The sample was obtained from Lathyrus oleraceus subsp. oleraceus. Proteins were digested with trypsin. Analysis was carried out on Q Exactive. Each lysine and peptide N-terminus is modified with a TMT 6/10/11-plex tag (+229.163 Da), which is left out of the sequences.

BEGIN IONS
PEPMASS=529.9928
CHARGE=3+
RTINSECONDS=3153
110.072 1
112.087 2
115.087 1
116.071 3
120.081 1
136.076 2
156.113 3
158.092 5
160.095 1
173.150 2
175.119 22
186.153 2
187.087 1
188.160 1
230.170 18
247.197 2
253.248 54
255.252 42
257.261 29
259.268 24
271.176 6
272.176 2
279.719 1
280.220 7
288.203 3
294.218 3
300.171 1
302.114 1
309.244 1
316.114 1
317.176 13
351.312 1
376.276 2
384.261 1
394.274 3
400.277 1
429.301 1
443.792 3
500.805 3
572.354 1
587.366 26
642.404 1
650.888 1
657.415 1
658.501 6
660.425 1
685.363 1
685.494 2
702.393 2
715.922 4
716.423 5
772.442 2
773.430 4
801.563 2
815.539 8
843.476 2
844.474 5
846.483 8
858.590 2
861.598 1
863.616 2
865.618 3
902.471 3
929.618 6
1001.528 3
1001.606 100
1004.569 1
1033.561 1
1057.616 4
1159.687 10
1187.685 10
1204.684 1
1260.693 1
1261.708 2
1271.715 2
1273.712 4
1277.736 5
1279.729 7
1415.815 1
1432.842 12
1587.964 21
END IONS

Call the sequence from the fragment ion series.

From precursor m/z 529.9928 and charge 3+, the neutral mass comes to 1586.957 Da.

y series | from C-terminus | start H2O + H+ (19.018):
y1 175.119: +156.101 = R
y2 288.203: +113.084 = L/I
y4 587.366: +299.163 = a gap that may be L/I + W (this step gives no order)
y5 702.393: +115.027 = D
y6 773.430: +71.037 = A
y7 902.471: +129.041 = E
Interval from the last y ion to the full peptide (MH+): 685.49 = a gap that may be K(+229.16) + V, after taking off the terminal +229.16 (this step gives no order)

From a start of one proton (1.007), the b ions read from the N-terminal end:
b(n) 815.539: +814.532 = an unread stretch
b(n) 1001.606: +186.067 = a gap that may be W, or A + D, or E + G (this step gives no order)
b(n) 1187.685: +186.079 = W
Whole peptide (MH+, less water) minus the last b ion: 382.27 = an unread stretch

Given the precursor mass, the b ion at 1187.685 and the y ion at 288.203 break bonds that are 113.08 apart: L/I

That gives (685.49 Da)EADWLLR; these steps do not settle the rest. Read L as L or I.

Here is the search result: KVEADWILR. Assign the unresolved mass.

685.49 Da is [TMT6plex]-K[TMT6plex]V, whose residues add up to 685.489.
Calculated mass 1586.955 Da; observed 1586.957 Da.

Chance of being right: 99%
Fragment annotation: 1001.606 (b5); 587.366 (y4); 175.119 (y1); 1587.964 (parent); 230.170 (cleaved tag); 1187.685 (b6); 1159.687 (a6); 815.539 (b3); 658.501 (a2); 271.176 (y2-NH3); 158.092 (y1-NH3); 773.430 (y6); 294.218 (b1++); 288.203 (y2); 902.471 (y7); 443.792 (b4++); 112.087 (immonium R-NH3); 702.393 (y5); 384.261 (y3-NH3); 650.888 (b7++); 685.363 (y5-NH3); 316.114 (int. EAD)